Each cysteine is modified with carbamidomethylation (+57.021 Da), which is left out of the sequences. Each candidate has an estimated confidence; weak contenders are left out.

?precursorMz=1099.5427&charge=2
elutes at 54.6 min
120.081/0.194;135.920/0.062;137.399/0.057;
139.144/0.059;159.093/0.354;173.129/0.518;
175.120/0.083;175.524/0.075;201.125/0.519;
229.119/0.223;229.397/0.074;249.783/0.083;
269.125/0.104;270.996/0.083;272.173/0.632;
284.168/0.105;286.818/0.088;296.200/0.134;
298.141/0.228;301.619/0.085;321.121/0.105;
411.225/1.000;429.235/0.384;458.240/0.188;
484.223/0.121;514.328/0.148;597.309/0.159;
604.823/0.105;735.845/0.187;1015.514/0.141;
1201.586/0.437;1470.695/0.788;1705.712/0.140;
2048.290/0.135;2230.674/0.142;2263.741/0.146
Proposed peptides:
- SLIDLWPGN(+0.98)GEGASTLQGEPR - 0.90
PTMs: deamidation on N9; Chemical formula: C95H148N26O34; Monoisotopic mass: 2197.0651 Da; Bonds covered: 8 of 20; Protein's organism: Homo sapiens
Ions assigned:
120.081/0.194 [none];135.920/0.062 [none];137.399/0.057 [none];
139.144/0.059 [none];159.093/0.354 [Imm-W];173.129/0.518 [a2+];
175.120/0.083 [y1+];175.524/0.075 [none];201.125/0.519 [b2+];
229.119/0.223 [int(ID)];229.397/0.074 [none];249.783/0.083 [none];
269.125/0.104 [none];270.996/0.083 [none];272.173/0.632 [y2+];
284.168/0.105 [none];286.818/0.088 [none];296.200/0.134 [b3-H2O+];
298.141/0.228 [none];301.619/0.085 [none];321.121/0.105 [none];
411.225/1.000 [b4-H2O+];429.235/0.384 [b4+];458.240/0.188 [y4+];
484.223/0.121 [none];514.328/0.148 [none];597.309/0.159 [none];
604.823/0.105 [none];735.845/0.187 [y15++];1015.514/0.141 [y10+];
1201.586/0.437 [y12+];1470.695/0.788 [y15+];1705.712/0.140 [none];
2048.290/0.135 [none];2230.674/0.142 [none];2263.741/0.146 [none]

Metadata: Species of origin: Homo sapiens. The spectra were recorded with HCD fragmentation.